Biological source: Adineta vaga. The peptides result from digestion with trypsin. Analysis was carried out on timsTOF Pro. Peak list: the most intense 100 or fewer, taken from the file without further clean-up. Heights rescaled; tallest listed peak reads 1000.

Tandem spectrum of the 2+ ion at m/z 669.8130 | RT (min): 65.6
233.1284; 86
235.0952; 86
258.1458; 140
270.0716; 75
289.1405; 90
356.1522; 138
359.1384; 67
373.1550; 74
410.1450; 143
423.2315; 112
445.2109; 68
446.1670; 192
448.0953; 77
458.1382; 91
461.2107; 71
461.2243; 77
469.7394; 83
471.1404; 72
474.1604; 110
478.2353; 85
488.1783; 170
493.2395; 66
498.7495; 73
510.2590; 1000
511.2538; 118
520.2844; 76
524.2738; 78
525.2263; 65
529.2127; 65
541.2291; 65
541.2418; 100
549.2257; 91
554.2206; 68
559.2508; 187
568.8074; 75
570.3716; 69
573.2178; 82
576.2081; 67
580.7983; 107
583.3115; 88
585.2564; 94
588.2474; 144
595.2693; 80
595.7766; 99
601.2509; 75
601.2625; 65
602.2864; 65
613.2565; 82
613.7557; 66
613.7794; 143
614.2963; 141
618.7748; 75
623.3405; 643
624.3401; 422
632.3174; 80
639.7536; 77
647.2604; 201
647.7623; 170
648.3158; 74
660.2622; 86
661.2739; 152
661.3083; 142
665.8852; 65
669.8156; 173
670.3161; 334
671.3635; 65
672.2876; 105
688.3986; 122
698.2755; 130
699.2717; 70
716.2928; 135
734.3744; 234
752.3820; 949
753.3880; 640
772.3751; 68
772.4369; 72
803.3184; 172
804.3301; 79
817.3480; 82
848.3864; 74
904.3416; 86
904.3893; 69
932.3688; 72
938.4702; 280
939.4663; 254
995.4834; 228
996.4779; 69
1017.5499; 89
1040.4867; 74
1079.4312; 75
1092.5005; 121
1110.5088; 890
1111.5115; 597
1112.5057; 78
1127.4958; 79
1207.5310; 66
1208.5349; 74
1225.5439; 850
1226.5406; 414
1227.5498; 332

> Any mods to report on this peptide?
Yes, it carries deamidation on N3.

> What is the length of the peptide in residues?
11 amino acid residues.

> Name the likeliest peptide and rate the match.
LDN(deam)GWEISFEK
Estimated confidence: 99%

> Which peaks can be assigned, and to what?
y(3) = 423.2315, y(4) = 510.2590, y(5) = 623.3405, y(6) = 752.3820, y(7) = 938.4702, y(7)^2+ = 469.7394, y(8) = 995.4834, y(9) = 1110.5088, y(10) = 1225.5439, b(6) = 716.2928, y(2)-H2O = 258.1458, y(4)-NH3 = 493.2395, y(6)-H2O = 734.3744, y(7)-NH3^2+ = 461.2243, y(9)-H2O = 1092.5005, y(10)-H2O = 1207.5310, y(10)-NH3 = 1208.5349, b(6)-H2O = 698.2755, p-NH3^2+ = 661.3083, p^2+ = 669.8156, N(deam)GW internal = 359.1384, GWE internal = 373.1550, N(deam)GWE internal = 488.1783, y(5) isotope = 624.3401, y(6) isotope = 753.3880, y(7) isotope = 939.4663, y(8) isotope = 996.4779, y(9) isotope = 1111.5115, y(9) 2nd isotope = 1112.5057, y(10) isotope = 1226.5406, y(10) 2nd isotope = 1227.5498

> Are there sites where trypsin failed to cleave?
The peptide contains none.

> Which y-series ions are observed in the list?
y3, y4, y5, y6, y7, y8, y9 and y10.